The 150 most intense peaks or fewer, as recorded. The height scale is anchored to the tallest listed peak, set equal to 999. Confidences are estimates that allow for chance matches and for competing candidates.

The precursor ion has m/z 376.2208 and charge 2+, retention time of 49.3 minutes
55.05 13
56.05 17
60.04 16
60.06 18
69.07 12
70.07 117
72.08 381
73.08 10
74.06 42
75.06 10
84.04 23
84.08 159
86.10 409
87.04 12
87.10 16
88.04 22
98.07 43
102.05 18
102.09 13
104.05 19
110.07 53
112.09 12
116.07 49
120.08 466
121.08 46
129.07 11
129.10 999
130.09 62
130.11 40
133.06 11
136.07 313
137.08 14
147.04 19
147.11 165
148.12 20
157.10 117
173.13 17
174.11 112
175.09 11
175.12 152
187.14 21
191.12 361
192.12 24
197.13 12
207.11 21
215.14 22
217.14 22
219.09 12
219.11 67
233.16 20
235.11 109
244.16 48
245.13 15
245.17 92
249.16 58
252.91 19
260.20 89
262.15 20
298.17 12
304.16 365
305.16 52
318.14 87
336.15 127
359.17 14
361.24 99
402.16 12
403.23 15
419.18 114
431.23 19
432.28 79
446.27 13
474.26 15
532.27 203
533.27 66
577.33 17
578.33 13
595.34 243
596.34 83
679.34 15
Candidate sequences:
1) GVYATLK, 99%
Mods: none | Monoisotopic mass: 750.4276 Da | Explained intensity: 56% | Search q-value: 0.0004 | Source protein: Elongator complex protein 2 (ELP2, P42935) | Position in protein: 50-56 | Species: Saccharomyces cerevisiae | Order taken from the database: G1-V2
Peaks accounted for: 72.08 (immonium V); 73.08 (immonium V M+1); 74.06 (immonium T); 84.08 (immonium K-NH3); 86.10 (immonium L/I); 87.10 (immonium L/I M+1); 129.10 (a2); 130.09 (y1-NH3); 130.11 (a2 M+1); 136.07 (immonium Y); 137.08 (immonium Y M+1); 147.11 (y1); 148.12 (y1 M+1); 157.10 (b2); 187.14 (internal TL-CO); 197.13 (internal TL-H2O); 207.11 (internal YA-CO); 215.14 (internal TL); 235.11 (internal YA); 260.20 (y2); 298.17 (y5 2+); 318.14 (internal YAT-H2O); 336.15 (internal YAT); 361.24 (y3); 432.28 (y4); 577.33 (y5-H2O); 595.34 (y5); 596.34 (y5 M+1)

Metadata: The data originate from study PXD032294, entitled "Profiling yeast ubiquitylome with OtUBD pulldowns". The specimen is from Saccharomyces cerevisiae. The protease here was trypsin. Spectra from Q Exactive.